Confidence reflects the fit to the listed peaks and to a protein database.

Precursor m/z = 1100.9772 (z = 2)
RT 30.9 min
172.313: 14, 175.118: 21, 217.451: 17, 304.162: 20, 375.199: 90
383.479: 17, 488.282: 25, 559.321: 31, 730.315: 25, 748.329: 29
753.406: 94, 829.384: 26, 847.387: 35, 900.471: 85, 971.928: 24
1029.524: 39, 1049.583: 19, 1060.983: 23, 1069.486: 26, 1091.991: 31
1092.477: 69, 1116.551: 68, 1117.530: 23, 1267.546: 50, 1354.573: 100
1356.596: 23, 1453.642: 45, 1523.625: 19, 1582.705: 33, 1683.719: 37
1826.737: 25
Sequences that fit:
1. LM(+15.99)EGATEVSC(+47.98)SEFGHAIAER	very likely, 90%
Modifications: oxidation on M2 and trioxidation on C10
Elemental formula: C89H141N25O36S2
Calculated mass: 2199.9412 Da
Error: -0.6 ppm
Matched intensity: 83%
Bond coverage: 14 of 19
Protein's organism: Ferrimicrobium acidiphilum
Precursor neutral mass: 2199.940 Da
Peak assignments: y1 175.118, y2 304.162, y3 375.199, y4 488.282, y5 559.321, b7-H2O 730.315, b7 748.329, y7 753.406, b8-H2O 829.384, b8 847.387, y8 900.471, y9 1029.524, precursor-H2O 2+ 1091.991, precursor-NH3 2+ 1092.477, y10 1116.551, y11 1267.546, y12 1354.573, y13 1453.642, y14 1582.705, y15 1683.719, b17 1826.737

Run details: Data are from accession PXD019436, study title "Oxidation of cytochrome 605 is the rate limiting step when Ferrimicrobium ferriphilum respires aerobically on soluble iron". In terms of species, the sample is from Ferrimicrobium acidiphilum DSM 19497. Peptides were generated by digestion with trypsin. Spectra were recorded on Orbitrap Fusion using HCD fragmentation.